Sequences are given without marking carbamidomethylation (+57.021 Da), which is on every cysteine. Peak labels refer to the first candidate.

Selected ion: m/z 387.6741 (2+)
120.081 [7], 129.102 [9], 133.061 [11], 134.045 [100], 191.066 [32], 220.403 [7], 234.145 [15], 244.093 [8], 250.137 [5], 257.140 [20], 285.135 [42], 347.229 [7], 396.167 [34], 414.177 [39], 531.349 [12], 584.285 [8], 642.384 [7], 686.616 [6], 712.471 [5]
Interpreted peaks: y1 (134.045), y2 (191.066), b2 (285.135), b3 (414.177), b5 (584.285), b3-H2O (396.167), a2 (257.140), F immonium (120.081)
Candidate: HFELGGD
Confidence in the match: probable, 95%
Also possible: -
Modified residues: none; Elemental formula: C34H47N9O12; Monoisotopic mass: 773.3344 Da; Precursor error: -1.0 ppm; From protein: 60S ribosomal protein L44 (LOC113497181, A0A7E5VVU2); Protein positions: 88-94; Residues whose order the peaks leave open: H1-F2, L4-G5

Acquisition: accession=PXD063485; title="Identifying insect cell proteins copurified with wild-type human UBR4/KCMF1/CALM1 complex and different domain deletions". Sample organism: Trichoplusia ni. Proteolysis was carried out with trypsin. Fragment spectra were generated by HCD and measured on Orbitrap Exploris 480.